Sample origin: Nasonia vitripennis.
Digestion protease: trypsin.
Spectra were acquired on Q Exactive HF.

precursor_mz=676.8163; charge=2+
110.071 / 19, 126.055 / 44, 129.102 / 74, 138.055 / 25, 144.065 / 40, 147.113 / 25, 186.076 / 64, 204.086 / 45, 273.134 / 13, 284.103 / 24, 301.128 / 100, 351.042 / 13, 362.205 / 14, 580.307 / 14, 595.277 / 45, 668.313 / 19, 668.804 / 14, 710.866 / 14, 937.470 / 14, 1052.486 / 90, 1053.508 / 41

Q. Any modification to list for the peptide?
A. The answer is no.

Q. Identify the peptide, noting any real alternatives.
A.
1) YHDNKDFASQK (confidence 0.99)

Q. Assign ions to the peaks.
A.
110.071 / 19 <H immonium>, 126.055 / 44 <unassigned>, 129.102 / 74 <y(1)-H2O>, 138.055 / 25 <unassigned>, 144.065 / 40 <unassigned>, 147.113 / 25 <y(1)>, 186.076 / 64 <unassigned>, 204.086 / 45 <unassigned>, 273.134 / 13 <a(2)>, 284.103 / 24 <unassigned>, 301.128 / 100 <b(2)>, 351.042 / 13 <unassigned>, 362.205 / 14 <y(3)>, 580.307 / 14 <y(5)>, 595.277 / 45 <y(10)++>, 668.313 / 19 <unassigned>, 668.804 / 14 <unassigned>, 710.866 / 14 <unassigned>, 937.470 / 14 <y(8)>, 1052.486 / 90 <y(9)>, 1053.508 / 41 <unassigned>

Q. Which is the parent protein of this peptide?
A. CUB domain-containing protein (100678213, A0A7M7GH85), residues 158 to 168.

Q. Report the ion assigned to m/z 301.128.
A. The peak at m/z 301.128 is the ion b(2), which here means the first 2 residues (YH), charge 1+.

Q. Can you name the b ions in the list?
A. b2.

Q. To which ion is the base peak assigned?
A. m/z 301.128, ion b(2), the first 2 residues (YH), charge 1+.